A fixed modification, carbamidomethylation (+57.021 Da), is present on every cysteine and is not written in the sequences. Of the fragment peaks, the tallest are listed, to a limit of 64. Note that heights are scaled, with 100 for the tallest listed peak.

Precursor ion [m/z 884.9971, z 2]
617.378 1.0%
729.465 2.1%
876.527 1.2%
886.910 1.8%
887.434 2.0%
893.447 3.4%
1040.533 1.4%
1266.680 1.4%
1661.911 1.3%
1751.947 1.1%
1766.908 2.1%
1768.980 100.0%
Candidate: KNIFIIFYQGEQLR
Est. probability: 0.60
Observed mass: 1767.980 Da
Assignments:
b(6) 729.465
b(7) 876.527
y(7) 893.447
y(10) 1266.680
prec 1768.980

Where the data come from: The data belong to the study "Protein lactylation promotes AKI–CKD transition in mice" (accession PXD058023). The sample analysed here came from Mus musculus. Sample conditions: material: kidney. Digestion of the proteins employed trypsin. The peptides were measured on timsTOF Pro. Peaks come from MaxQuant's processed lists, in which most multiply charged fragments are given as 1+.